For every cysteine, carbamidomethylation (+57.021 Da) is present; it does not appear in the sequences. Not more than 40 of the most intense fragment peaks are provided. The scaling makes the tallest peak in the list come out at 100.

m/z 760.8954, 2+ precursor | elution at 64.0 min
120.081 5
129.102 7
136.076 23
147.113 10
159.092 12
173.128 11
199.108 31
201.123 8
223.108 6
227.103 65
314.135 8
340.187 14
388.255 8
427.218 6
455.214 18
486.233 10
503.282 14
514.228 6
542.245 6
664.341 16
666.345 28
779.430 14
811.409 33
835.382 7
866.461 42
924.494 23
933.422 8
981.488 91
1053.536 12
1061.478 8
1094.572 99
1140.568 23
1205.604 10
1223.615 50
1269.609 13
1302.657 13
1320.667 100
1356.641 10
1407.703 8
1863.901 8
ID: LSPEIDSLYDQIK (confidence 99%)
Modifications: none; Calculated monoisotopic mass: 1519.7770 Da; Precursor error: -0.5 ppm; Intensity explained: 78%; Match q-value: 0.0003; Precursor neutral mass: 1519.776 Da
Identified fragments: 1320.667 y11, 1094.572 y9, 981.488 y8, 227.103 internal PE, 1223.615 y10, 866.461 y7, 199.108 internal PE-CO, 666.345 y5, 136.076 imm(Y), 455.214 internal PEID, 503.282 y4, 779.430 y6, 340.187 internal PEI, 1302.657 y11-H2O, 173.128 a2, 147.113 y1, 1205.604 y10-H2O, 201.123 b2, 314.135 internal SPE, 1407.703 y12, 388.255 y3, 129.102 y1-H2O, 542.245 internal PEIDS, 427.218 b4
Probably mixed in: YSESELFFENVR [z=2] - 664.341 y5, 811.409 y6, 924.494 y7, 1053.536 y8, 1140.568 y9, 1269.609 y10, 1356.641 y11

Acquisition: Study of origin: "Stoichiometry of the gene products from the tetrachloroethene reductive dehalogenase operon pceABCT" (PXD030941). Protease: trypsin. MS instrument: Orbitrap Exploris 480.